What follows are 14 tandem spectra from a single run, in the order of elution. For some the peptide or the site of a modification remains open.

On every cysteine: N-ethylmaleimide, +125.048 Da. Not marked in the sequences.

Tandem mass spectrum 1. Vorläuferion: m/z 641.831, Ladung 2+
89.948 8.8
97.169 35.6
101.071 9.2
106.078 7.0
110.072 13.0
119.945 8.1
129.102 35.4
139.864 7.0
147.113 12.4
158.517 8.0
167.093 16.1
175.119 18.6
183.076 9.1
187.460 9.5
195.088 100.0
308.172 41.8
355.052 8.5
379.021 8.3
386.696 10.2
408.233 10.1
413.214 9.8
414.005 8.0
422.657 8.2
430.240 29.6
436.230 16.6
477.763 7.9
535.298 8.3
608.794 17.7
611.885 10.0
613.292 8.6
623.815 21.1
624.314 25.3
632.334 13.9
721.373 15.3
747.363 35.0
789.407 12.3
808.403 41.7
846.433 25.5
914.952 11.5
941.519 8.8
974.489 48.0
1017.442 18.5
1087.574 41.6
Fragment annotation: 101.07: imm Q; 110.07: imm H; 167.09: a2; 175.12: y1; 195.09: b2; 308.17: b3; 408.23: a4; 413.21: y4-NH3; 430.24: y4; 436.23: b4; 535.30: b5; 747.36: y7; 846.43: y8; 974.49: y9; 1087.57: y10
Leading candidate: GHLQVTSEPGTR with an M+1 precursor, probability 99%
Modifications: none | Share of listed intensity explained: 52%

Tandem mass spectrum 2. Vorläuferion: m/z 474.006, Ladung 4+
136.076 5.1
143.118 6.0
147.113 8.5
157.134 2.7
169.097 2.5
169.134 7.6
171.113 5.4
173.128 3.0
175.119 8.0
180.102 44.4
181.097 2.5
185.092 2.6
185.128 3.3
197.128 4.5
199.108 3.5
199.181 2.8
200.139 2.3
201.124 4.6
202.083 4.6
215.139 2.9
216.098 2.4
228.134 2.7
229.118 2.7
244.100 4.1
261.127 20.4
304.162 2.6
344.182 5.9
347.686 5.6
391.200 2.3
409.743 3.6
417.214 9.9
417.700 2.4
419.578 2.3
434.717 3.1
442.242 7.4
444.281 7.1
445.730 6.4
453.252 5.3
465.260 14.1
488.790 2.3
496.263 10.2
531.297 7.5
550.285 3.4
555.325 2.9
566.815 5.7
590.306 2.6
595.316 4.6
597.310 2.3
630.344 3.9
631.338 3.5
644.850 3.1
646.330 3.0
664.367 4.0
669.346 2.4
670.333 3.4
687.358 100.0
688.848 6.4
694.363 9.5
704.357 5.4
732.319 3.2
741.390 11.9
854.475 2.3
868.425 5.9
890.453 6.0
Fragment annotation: 175.12: y1; 347.69: y6^2; 391.20: y7^2; 434.72: y8^2; 496.26: y4; 555.33: b5; 597.31: y5; 631.34: prec^3; 669.35: y13^2; 694.36: y6; 741.39: b7; 854.48: b8; 868.43: y8
Leading candidate: KLNAQADIAVSSPTPSHR with an M+1 precursor, probability 90%
Modifications: none | Share of listed intensity explained: 15%

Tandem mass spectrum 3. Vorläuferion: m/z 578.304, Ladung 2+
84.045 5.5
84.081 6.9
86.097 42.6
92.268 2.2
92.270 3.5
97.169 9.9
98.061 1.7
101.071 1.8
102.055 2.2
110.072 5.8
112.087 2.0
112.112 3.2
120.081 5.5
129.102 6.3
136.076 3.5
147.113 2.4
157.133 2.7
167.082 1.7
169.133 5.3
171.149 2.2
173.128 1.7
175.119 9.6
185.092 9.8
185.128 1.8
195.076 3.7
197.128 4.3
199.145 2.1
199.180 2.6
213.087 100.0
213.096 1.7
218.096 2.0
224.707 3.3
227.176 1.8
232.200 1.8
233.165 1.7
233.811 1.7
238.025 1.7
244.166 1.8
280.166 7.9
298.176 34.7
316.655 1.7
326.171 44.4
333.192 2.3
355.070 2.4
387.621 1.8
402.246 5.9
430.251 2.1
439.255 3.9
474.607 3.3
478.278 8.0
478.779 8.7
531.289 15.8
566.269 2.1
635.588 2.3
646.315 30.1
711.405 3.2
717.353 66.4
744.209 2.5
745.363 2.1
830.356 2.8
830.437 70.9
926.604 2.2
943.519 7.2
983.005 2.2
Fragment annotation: 84.05: imm E-H2O; 86.10: imm L/I; 102.06: imm E; 112.09: imm R-NH3; 157.13: internal LA-CO; 175.12: y1; 185.09: a2; 185.13: internal LA; 195.08: b2-H2O; 199.18: internal IL-CO; 213.09: b2; 227.18: internal IL; 298.18: a3; 326.17: b3; 402.25: y3; 439.26: b4; 531.29: y4; 646.32: y5; 717.35: y6; 830.44: y7; 943.52: y8
Leading candidate: [Delta:H(2)C(2)]-EGILADENLR, probability 90%
Modifications: an acetaldehyde adduct on the N-terminus | Share of listed intensity explained: 76%

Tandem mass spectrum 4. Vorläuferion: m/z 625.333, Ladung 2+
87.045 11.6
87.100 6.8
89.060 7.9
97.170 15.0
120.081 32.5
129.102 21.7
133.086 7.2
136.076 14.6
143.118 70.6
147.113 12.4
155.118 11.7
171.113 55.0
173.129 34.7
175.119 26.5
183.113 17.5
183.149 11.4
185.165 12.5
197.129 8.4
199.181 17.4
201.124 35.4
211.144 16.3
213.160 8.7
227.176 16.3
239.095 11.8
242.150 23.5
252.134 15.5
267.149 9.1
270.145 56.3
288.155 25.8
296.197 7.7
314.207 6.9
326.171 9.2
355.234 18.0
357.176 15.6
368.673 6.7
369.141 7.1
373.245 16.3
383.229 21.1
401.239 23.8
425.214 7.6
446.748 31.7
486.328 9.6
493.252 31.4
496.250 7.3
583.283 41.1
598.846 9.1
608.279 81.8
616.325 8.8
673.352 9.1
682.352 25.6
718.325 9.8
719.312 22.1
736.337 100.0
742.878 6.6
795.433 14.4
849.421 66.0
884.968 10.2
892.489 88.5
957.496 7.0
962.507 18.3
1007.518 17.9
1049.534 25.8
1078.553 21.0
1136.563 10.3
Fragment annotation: 120.08: imm F; 173.13: a2; 175.12: y1; 183.11: b2-H2O; 199.18: internal LL-CO; 201.12: b2; 227.18: internal LL; 242.15: internal LQ; 270.15: b3-H2O; 288.16: b3; 296.20: internal SLL-H2O; 314.21: internal SLL; 355.23: internal LLQ; 357.18: internal LQN[Deamidated]; 368.67: y6^2; 373.25: a4; 383.23: b4-H2O; 401.24: b4; 425.21: y7^2; 493.25: y4; 608.28: y5; 616.33: prec-H2O^2; 719.31: y6-NH3; 736.34: y6; 849.42: y7; 962.51: y8; 1049.53: y9; 1136.56: y10
Leading candidate: LSSLLQN[Deamidated]GFNR, probability 98%
Modifications: deamidation on N7 | Share of listed intensity explained: 54%

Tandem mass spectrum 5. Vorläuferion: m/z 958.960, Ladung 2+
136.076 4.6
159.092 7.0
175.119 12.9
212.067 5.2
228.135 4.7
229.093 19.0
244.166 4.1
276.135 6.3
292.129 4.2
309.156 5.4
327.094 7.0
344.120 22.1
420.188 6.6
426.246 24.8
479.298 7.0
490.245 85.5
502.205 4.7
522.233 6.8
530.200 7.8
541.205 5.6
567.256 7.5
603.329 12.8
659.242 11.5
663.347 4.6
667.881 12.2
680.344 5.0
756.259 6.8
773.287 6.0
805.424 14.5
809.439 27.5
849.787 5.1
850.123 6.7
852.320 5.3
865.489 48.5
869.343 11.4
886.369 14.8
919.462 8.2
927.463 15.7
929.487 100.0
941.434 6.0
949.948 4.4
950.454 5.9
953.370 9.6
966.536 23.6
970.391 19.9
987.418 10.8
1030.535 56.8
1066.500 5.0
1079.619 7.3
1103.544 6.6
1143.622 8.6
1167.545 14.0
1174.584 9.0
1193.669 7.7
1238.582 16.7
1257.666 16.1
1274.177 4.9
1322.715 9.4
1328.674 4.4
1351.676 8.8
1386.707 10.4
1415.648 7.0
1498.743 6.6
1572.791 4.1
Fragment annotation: 159.09: imm W; 175.12: y1; 212.07: b2-NH3; 228.14: internal NL; 229.09: b2; 327.09: b3-NH3; 344.12: b3; 426.25: y4-CH4SO; 490.25: y4; 502.21: a4; 530.20: b4; 603.33: y5; 659.24: b5; 756.26: b6-NH3; 773.29: b6; 865.49: y8-CH4SO; 869.34: b7-NH3; 886.37: b7; 929.49: y8; 949.95: prec-NH3^2; 950.45: prec-NH3^2+i; 966.54: y9-CH4SO; 970.39: b8-NH3; 987.42: b8; 1030.54: y9; 1079.62: y10-CH4SO; 1143.62: y10; 1193.67: y11-CH4SO; 1257.67: y11; 1322.72: y12-CH4SO; 1386.71: y12; 1572.79: y13
Leading candidate: NNDWENLTPTQIPAM[Oxidation]R with an M+1 precursor, probability 90%
Modifications: oxidation on M15 | Share of listed intensity explained: 70%

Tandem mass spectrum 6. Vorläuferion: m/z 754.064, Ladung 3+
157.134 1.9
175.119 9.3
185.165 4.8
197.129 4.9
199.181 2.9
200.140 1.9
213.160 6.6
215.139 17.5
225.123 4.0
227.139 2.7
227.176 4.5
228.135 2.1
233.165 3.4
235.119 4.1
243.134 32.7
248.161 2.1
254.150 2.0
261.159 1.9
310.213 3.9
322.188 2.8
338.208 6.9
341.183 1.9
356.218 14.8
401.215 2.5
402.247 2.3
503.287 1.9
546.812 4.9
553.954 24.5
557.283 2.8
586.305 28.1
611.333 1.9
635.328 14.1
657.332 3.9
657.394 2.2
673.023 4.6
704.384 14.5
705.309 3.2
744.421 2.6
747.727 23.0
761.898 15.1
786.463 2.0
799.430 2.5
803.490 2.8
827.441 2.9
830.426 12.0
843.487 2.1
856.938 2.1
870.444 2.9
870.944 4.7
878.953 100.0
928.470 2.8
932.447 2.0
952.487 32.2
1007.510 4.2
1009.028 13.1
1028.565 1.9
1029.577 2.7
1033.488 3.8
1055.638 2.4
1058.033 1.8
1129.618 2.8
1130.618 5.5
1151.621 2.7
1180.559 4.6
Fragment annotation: 175.12: y1; 185.17: internal VL-CO; 197.13: internal PV; 199.18: internal LI-CO; 213.16: internal VL; 215.14: a2; 225.12: b2-H2O; 227.18: internal LI; 233.17: internal IF-CO; 235.12: internal PH; 243.13: b2; 261.16: internal IF; 310.21: internal PVL; 338.21: b3-H2O; 356.22: b3; 402.25: y6^2; 503.29: b4; 546.81: y9^2; 611.33: y10^2; 635.33: y16^3; 673.02: y17^3; 704.38: y12^2; 747.73: prec-H2O^3; 761.90: y13^2; 786.46: y6-NH3; 803.49: y6; 830.43: y14^2; 870.44: y15-NH3^2; 870.94: y15-NH3^2+i; 878.95: y15^2; 952.49: y16^2; 1009.03: y17^2
Leading candidate: ELIFPHDSVESTTPVLYRR with an M+1 precursor, probability 99%
Modifications: none | Share of listed intensity explained: 74%

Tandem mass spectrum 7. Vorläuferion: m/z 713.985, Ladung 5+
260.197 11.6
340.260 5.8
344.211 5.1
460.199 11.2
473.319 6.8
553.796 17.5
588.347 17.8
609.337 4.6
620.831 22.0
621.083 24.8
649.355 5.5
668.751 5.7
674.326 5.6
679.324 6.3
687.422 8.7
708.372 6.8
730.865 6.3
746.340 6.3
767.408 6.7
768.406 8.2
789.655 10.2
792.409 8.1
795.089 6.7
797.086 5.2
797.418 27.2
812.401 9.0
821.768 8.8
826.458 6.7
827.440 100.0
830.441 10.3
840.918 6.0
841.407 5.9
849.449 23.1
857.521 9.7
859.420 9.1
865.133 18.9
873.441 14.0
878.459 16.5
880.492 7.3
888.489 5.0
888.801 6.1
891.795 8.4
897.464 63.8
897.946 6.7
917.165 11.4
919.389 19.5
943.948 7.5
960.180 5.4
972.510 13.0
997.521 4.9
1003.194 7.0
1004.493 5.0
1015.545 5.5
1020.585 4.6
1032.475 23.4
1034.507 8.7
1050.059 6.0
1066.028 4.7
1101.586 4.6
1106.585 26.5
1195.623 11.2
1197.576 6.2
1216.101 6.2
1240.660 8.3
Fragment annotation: 260.20: y2; 340.26: b3; 344.21: y6^2; 473.32: y4; 588.35: y5; 687.42: y6; 795.09: y21^3; 827.44: y22^3; 857.52: y8; 865.13: y23^3; 873.44: b8; 917.17: y25^3; 972.51: b9; 1003.19: y27^3; 1020.59: y9; 1050.06: y18^2; 1240.66: y22^2
Leading candidate: ILIAM[Oxidation]EEGVIPGNLHYNKPNPDLYGLVDGRLK with an M+1 precursor, probability 90%
Modifications: oxidation on M5 | Share of listed intensity explained: 33%

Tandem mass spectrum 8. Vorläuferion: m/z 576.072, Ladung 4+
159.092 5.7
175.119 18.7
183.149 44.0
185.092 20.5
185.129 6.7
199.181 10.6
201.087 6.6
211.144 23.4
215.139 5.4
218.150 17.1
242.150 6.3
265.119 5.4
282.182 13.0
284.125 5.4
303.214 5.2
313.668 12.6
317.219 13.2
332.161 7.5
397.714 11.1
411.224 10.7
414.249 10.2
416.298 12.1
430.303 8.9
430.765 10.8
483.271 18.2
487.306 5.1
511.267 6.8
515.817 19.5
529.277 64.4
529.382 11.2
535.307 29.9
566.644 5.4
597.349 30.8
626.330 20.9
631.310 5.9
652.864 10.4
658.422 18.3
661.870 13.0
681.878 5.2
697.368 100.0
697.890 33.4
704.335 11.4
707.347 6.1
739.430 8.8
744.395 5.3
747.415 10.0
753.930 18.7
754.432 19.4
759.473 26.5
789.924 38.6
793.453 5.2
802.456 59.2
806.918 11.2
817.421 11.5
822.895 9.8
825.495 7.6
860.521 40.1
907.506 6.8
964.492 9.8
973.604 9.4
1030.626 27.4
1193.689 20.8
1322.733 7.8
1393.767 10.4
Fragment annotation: 159.09: imm W; 175.12: y1; 183.15: internal PL-CO; 185.13: internal LA; 201.09: internal AE; 211.14: internal PL; 215.14: internal LT; 282.18: internal APL; 284.13: internal DPA; 303.21: y2; 313.67: b5^2; 397.71: b7^2; 411.22: internal PLAE; 414.25: b3; 416.30: y3; 430.77: y7^2; 487.31: y8^2; 511.27: b4-H2O; 515.82: y9^2; 529.28: b4; 529.38: y4; 535.31: y14^3; 597.35: y10^2; 626.33: b5; 631.31: internal PLAEYG; 652.86: y11-H2O^2; 658.42: y5; 661.87: y11^2; 697.37: b6; 753.93: y13^2; 754.43: y13^2+i; 759.47: y6; 793.45: y14-H2O^2; 802.46: y14^2; 860.52: y7; 907.51: b8; 973.60: y8; 1030.63: y9; 1193.69: y10; 1322.73: y11; 1393.77: y12
Leading candidate: KWVDPAPLAEYGLTTELLKR with an M+1 precursor, probability 99%
Modifications: none | Share of listed intensity explained: 74%

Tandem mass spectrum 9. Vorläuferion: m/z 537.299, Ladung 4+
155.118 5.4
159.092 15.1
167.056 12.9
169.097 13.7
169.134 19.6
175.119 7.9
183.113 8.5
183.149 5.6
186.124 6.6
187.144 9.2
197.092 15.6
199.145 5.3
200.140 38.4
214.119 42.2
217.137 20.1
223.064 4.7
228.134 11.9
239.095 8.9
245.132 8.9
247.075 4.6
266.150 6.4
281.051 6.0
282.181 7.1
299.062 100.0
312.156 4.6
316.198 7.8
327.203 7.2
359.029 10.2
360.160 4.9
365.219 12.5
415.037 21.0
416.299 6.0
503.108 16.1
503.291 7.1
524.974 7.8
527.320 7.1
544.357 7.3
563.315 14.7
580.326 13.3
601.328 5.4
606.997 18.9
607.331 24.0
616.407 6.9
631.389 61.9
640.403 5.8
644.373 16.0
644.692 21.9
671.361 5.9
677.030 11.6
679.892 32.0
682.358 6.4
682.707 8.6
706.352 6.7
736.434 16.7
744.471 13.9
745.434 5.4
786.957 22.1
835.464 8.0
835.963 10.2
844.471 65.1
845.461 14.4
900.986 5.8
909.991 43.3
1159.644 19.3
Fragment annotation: 186.12: a2; 197.09: b2-NH3; 200.14: y3-NH3^2; 214.12: b2; 217.14: internal LM-CO; 228.13: internal NL; 245.13: internal LM; 247.08: internal MD; 316.20: y5^2; 327.20: b3; 360.16: internal LMD; 416.30: y3; 524.97: y14^3; 544.36: y4; 563.32: y15^3; 580.33: y10^2; 607.00: y16^3; 607.33: y16^3+i; 631.39: y5; 644.37: y11^2; 644.69: y17^3; 679.89: y12^2; 682.71: y18^3; 736.43: y13^2; 744.47: y6; 786.96: y14^2; 835.46: y15-H2O^2; 835.96: y15-NH3^2; 844.47: y15^2; 900.99: y16-H2O^2; 909.99: y16^2; 1159.64: y10
Leading candidate: VNLMDTIAKGEQTISQLRK with an M+1 precursor, probability 99%
Modifications: none | Share of listed intensity explained: 61%

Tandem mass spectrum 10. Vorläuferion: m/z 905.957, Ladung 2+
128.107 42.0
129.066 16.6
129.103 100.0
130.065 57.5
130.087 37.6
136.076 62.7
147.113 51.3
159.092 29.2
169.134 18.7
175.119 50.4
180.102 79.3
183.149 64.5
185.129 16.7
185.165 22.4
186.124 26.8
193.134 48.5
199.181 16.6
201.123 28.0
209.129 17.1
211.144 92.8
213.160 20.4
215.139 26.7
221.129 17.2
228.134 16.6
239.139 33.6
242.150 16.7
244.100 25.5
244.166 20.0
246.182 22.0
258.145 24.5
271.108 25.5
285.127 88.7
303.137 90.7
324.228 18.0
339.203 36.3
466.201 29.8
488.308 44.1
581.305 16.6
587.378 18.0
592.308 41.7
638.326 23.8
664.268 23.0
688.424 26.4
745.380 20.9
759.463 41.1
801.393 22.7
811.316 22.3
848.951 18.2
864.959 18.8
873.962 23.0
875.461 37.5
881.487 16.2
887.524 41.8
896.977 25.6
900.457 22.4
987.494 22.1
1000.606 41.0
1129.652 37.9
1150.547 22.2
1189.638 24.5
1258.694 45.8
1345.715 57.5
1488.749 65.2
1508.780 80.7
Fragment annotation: 128.11: a1; 129.10: y1-H2O; 130.09: y1-NH3; 136.08: imm Y; 147.11: y1; 239.14: b2-CH4SO; 246.18: y2; 285.13: b2-H2O; 303.14: b2; 466.20: b3; 488.31: y4; 587.38: y5; 664.27: b5-H2O; 688.42: y6; 759.46: y7; 811.32: b6; 873.96: prec-CH4SO^2; 887.52: y8; 1000.61: y9; 1129.65: y10; 1258.69: y11; 1345.72: y12; 1508.78: y13
Leading candidate: [Acetyl]-LM[Oxidation]YSEELQATVLEVK, probability 80%

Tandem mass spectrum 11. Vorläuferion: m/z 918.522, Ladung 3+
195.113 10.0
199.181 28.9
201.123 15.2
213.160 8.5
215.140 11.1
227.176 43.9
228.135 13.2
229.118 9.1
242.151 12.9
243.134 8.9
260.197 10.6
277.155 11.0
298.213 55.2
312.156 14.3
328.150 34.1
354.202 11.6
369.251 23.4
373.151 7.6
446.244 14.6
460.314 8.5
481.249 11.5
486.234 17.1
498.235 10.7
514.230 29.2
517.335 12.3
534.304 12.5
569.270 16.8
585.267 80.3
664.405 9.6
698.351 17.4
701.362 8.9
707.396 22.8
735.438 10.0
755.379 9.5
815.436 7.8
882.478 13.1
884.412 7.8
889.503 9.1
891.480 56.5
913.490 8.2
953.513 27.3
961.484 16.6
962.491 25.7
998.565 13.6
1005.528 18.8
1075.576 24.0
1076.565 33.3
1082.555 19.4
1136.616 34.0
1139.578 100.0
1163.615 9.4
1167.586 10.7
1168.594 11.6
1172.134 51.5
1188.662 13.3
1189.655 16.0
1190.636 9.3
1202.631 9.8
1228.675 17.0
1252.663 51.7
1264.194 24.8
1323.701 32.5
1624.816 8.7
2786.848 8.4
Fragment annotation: 199.18: a2; 227.18: b2; 298.21: b3; 354.20: y6^2; 369.25: internal LAIA; 446.24: y8^2; 707.40: y6; 891.48: y8; 1005.53: y9; 1076.57: y10; 1136.62: y20^2; 1163.62: y21-NH3^2; 1172.13: y21^2; 1189.66: y11; 1228.68: y22^2; 1264.19: y23^2
Leading candidate: ILAIASW[Trp->Kynurenin]LDILHTLIANPSPAVQHR, probability 35%

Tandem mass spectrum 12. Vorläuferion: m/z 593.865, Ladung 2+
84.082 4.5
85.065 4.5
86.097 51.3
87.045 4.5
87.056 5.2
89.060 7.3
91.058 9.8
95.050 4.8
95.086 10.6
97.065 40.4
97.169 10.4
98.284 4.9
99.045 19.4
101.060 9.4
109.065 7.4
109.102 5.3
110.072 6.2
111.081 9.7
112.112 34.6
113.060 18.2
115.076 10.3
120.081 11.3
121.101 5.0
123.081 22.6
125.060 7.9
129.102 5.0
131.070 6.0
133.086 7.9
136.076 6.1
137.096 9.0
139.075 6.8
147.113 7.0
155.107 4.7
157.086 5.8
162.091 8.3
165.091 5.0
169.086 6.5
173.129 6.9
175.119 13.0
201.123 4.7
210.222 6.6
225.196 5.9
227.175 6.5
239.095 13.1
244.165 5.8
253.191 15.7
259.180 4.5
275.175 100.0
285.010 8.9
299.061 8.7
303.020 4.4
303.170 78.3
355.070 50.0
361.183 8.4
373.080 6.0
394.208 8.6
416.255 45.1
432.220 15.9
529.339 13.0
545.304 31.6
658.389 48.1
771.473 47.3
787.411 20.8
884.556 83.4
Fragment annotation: 86.10: imm L/I; 136.08: imm Y; 162.09: a1; 175.12: y1; 227.18: internal LL; 275.18: a2; 303.17: b2; 361.18: y3; 416.26: b3; 432.22: y4; 529.34: b4; 545.30: y5; 658.39: y6; 771.47: y7; 884.56: y8
Leading candidate: [Delta:H(2)C(2)]-YLLLLIAGER, probability 85%
Modifications: an acetaldehyde adduct on the N-terminus | Share of listed intensity explained: 52%

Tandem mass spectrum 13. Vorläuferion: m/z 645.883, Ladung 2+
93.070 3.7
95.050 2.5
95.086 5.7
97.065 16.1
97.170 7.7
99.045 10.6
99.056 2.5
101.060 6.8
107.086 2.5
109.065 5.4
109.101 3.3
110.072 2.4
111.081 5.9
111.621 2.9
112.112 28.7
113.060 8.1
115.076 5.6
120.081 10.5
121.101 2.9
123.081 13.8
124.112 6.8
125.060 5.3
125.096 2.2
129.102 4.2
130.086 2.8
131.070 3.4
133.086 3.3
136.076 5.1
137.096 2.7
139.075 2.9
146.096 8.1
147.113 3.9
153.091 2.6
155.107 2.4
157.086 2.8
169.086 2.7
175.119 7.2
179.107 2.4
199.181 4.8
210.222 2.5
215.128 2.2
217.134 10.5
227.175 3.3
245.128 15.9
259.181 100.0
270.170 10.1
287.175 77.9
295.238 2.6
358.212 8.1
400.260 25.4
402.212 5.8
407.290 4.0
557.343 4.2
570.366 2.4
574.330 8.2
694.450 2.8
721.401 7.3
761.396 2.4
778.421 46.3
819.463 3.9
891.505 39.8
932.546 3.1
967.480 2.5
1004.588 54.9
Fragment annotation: 120.08: imm F; 146.10: a1; 175.12: y1; 199.18: internal II-CO; 227.18: internal II; 259.18: a2; 287.18: b2; 400.26: b3; 570.37: b5; 574.33: y5; 721.40: y6; 761.40: y7-NH3; 778.42: y7; 891.51: y8; 1004.59: y9
Leading candidate: [Delta:H(2)C(2)]-FIIIGFGQTLR, probability 80%

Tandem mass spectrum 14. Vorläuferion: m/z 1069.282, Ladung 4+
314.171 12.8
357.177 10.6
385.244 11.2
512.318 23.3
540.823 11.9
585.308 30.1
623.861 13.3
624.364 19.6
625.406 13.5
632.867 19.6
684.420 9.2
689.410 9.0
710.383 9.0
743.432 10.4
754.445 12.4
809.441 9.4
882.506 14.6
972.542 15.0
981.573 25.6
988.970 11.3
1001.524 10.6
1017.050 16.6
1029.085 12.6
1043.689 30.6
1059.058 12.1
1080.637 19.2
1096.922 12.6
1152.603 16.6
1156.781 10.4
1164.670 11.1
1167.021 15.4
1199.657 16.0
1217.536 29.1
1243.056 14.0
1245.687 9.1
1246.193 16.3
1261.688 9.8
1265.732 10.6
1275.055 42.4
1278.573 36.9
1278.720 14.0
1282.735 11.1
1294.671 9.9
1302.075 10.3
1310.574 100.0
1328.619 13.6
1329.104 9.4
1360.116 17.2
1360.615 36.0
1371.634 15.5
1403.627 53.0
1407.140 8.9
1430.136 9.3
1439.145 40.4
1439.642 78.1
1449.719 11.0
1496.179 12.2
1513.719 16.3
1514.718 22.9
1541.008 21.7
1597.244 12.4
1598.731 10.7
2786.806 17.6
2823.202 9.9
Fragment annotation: 357.18: internal EQV; 512.32: b5; 540.82: b10^2; 585.31: y4; 625.41: b6; 632.87: b12-H2O^2; 689.41: b13-H2O^2; 754.45: b7; 882.51: b8; 981.57: b9; 1001.52: y7; 1080.64: b10; 1164.67: b11-NH3; 1167.02: y17^2; 1217.54: y18^2; 1243.06: y19-CH4SO^2; 1275.06: y19^2; 1278.57: y20-CH4SO^2; 1282.74: b12; 1302.08: y20-NH3^2; 1310.57: y20^2; 1360.12: y21^2; 1360.62: y21^2+i; 1371.63: y22-CH4SO^2; 1403.63: y22^2; 1407.14: y23-CH4SO^2; 1430.14: y23-H2O^2; 1439.15: y23^2; 1439.64: y23^2+i; 1449.72: y11-CH4SO; 1513.72: y11; 1514.72: y11+i
Leading candidate: GNKLVLEQVVTTIASVADTCESEFVAYYDRLM[Oxidation]PCLK with an M+2 precursor, probability 90%
Modifications: oxidation on M32 | Share of listed intensity explained: 65%

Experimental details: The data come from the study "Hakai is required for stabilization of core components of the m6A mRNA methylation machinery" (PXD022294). The sample originates from Drosophila melanogaster. The sample: strain: S2R+; material: cells; genotype: control knockdown (lacZ dsRNA). Cleaved with trypsin. Which instrument and fragmentation? Q Exactive Plus and HCD.